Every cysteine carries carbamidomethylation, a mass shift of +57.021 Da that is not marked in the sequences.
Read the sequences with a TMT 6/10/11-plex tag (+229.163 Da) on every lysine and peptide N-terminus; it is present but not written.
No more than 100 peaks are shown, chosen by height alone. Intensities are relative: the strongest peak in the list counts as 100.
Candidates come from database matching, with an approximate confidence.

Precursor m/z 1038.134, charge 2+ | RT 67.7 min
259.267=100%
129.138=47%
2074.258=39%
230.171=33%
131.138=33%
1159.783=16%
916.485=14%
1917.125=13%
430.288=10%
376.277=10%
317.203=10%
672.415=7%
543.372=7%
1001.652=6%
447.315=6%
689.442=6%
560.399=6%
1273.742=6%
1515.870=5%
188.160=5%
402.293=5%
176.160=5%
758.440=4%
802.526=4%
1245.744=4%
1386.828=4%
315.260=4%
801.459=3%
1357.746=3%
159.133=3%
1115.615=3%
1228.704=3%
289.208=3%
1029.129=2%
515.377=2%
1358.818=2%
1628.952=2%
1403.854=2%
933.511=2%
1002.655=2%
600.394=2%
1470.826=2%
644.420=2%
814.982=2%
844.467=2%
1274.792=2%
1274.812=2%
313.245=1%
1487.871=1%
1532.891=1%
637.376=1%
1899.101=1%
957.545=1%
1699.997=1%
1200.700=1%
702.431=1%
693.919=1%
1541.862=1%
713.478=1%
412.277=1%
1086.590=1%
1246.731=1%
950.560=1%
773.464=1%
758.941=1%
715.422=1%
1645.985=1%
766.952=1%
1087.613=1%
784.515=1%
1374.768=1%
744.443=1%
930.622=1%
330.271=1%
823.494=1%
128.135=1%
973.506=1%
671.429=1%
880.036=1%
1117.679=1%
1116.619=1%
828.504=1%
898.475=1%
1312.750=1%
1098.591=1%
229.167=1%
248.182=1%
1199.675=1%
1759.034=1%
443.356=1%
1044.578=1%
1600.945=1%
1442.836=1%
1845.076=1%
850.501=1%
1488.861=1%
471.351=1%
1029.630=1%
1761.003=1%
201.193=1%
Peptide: SLLEEDKIELAK
ID confidence: near certain, 99%
Mods: only the fixed ones
Monoisotopic mass: 2074.2494 Da
Intensity explained: 55%
Backbone bonds with an ion: 11 of 11
Stretches of unproven order: none
Identified fragments:
ion	m/z
reporter	128.14
reporter	129.14
reporter	131.14
intact tag	230.17
a1	289.21
b1	317.20
y1	376.28
a2	402.29
b2-H2O	412.28
b2	430.29
y2	447.32
a3	515.38
b3	543.37
y3	560.40
int. KIE	600.39
b7²⁺	637.38
a4	644.42
y4-H2O	671.43
b4	672.42
y4	689.44
b8²⁺	693.92
y8²⁺	702.43
int. KIEL	713.48
int. EDKI	715.42
b9²⁺	758.44
b9²⁺ 13C	758.94
y9²⁺	766.95
a5	773.46
y5-H2O	784.52
b5	801.46
y5	802.53
b10²⁺	814.98
y10²⁺	823.49
b11²⁺	850.50
y11²⁺	880.04
b6-H2O	898.48
b6	916.49
p-H2O²⁺	1029.13
p-H2O²⁺ 13C	1029.63
y6	1159.78
a7	1245.74
b7	1273.74
y7	1274.81
b8	1386.83
y8	1403.85
a9	1487.87
b9	1515.87
y9	1532.89
b10	1628.95
y10	1645.99
b11	1700.00

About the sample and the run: Material from Bacillus subtilis PY79 was analysed. Sample conditions: strain: PY79; material: mature spores; extract: high pH reversed-phase peptide fraction; fraction: 4. The protease used was trypsin. What were the spectra measured on? Orbitrap Fusion.